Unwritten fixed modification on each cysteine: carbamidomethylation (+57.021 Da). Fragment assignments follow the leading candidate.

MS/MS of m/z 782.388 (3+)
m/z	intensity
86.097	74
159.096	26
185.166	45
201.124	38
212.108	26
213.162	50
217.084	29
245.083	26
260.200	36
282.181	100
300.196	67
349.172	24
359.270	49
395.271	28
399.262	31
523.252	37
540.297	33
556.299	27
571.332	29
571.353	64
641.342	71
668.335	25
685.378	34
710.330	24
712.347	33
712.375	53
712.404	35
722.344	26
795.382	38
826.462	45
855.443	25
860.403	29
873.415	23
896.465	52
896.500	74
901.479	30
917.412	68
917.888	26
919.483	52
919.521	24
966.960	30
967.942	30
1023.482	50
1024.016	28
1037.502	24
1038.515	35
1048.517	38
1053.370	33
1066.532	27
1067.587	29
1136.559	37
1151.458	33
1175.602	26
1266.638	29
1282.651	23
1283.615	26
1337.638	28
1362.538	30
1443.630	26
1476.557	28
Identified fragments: 260.200 [y2] | 359.270 [y3] | 571.353 [y5] | 685.378 [y6] | 919.483 [y8] | 1282.651 [y11] | 795.382 [y13 2+] | 917.412 [y15 2+] | 966.960 [y16 2+] | 1023.482 [y17 2+] | 201.124 [b2] | 300.196 [b3] | 901.479 [y8-H2O] | 282.181 [b3-H2O] | 395.271 [b4-H2O] | 399.262 [int SVLV] | 523.252 [int PNPDV] | 86.097 [immonium L/I]
Assignment: LSVLVDEFCSEFHPNPDVLK (prob. 99%)
Modified residues: only the fixed ones
Chemical formula: C106H161N25O33S
Share of listed intensity explained: 38%
Bond coverage: 11 of 19
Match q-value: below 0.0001
Source protein: Mitofusin-1 (MFN1, Q8IWA4)
Position in protein: 420-439
Species: Homo sapiens
Precursor neutral mass: 2344.142 Da
Stretches of unproven order: L1-S2, D6-E7, F8-C9, S10-F12, H13-P14, P16-D17, L19-K20

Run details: Organism(s): Homo sapiens. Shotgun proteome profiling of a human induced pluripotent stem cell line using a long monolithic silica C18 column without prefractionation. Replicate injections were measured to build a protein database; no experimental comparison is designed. Proteins were proteolysed with trypsin. The peptides were measured on TripleTOF 5600.